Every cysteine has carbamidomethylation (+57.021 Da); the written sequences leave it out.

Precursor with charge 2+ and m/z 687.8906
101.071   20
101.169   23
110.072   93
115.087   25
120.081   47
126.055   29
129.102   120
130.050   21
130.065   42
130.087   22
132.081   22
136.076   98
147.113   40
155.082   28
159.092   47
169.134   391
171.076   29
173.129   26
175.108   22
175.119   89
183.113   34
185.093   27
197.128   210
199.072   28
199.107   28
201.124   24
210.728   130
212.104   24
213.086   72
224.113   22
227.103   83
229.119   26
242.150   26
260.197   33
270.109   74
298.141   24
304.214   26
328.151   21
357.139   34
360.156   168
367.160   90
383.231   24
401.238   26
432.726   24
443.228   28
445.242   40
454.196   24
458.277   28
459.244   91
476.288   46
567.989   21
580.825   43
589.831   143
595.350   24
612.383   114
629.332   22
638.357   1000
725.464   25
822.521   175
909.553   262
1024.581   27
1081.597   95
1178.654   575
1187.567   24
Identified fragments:
m/z 638.357: y12(2+)
m/z 1178.654: y11
m/z 169.134: a2
m/z 909.553: y8
m/z 197.128: b2
m/z 822.521: y7
m/z 589.831: y11(2+)
m/z 612.383: y5
m/z 1081.597: y10
m/z 367.160: internal-PPGD
m/z 175.119: y1
m/z 270.109: internal-PGD
m/z 580.825: y11-H2O(2+)
m/z 357.139: internal-PGDS
m/z 155.082: internal-PG
m/z 1024.581: y9
m/z 185.093: internal-SP
m/z 242.150: internal-QL
m/z 725.464: y6
m/z 454.196: internal-PPGDS
m/z 101.071: Imm-Q
Matches: {"VPPGDSPLPVQLR": "99%"}
Mods: none; Chemical formula: C62H103N17O18; Monoisotopic mass: 1373.7667 Da; Mass error: -0.0 ppm; Cleavages seen: 9 of 12; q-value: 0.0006; From protein: Laminin subunit gamma-3 (LAMC3, Q9Y6N6); Neutral mass: 1373.767 Da; Stretches of unproven order: P9-L12

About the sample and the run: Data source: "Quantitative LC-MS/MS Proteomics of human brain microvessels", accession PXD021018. The sample is from Homo sapiens. Recorded for this sample: material: brain microvessels; extract: tryptic peptides (FASP). Enzyme: trypsin. The spectra come from Q Exactive HF, and fragmentation was by HCD.